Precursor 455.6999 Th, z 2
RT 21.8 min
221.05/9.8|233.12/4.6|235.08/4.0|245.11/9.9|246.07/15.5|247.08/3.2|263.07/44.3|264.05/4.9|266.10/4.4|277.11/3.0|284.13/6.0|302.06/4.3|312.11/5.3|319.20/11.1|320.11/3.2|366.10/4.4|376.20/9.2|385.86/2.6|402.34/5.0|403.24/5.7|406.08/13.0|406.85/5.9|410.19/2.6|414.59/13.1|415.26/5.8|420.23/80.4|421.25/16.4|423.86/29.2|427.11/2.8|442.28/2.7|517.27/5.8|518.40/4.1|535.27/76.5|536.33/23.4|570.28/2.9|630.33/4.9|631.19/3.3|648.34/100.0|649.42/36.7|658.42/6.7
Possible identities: {"DM[Oxidation]LDTGSR": 0.99}
Chemical formula: C34H59N11O16S
Cleavages seen: 4 of 7
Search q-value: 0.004
Cleavage: one end was not made by the enzyme
Residues whose order the peaks leave open: D1-M2, G6-R8
Assignments:
319.20 y(3)
420.23 y(4)
535.27 y(5)
648.34 y(6)
263.07 b(2)
376.20 b(3)
403.24 y(4)-NH3
517.27 y(5)-H2O
630.33 y(6)-H2O
246.07 b(2)-NH3
235.08 a(2)
245.11 b(2)-H2O or y(2)-NH3
421.25 y(4) isotope
536.33 y(5) isotope
649.42 y(6) isotope

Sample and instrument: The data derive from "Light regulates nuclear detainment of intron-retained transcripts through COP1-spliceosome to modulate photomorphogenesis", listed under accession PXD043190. Species sampled: Arabidopsis thaliana. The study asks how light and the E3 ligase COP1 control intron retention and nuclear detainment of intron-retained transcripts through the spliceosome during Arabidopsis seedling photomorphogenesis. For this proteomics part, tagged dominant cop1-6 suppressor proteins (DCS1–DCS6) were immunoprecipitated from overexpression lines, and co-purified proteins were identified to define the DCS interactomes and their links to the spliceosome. Experimental condition: genotype: DCS6 overexpression (YFP tag); treatment: immunoprecipitation bait DCS6 (YFP tag). Protein digestion was performed with trypsin. Data were collected with HCD fragmentation on Orbitrap Fusion. MS2 resolution: low (0.5 m/z tolerance).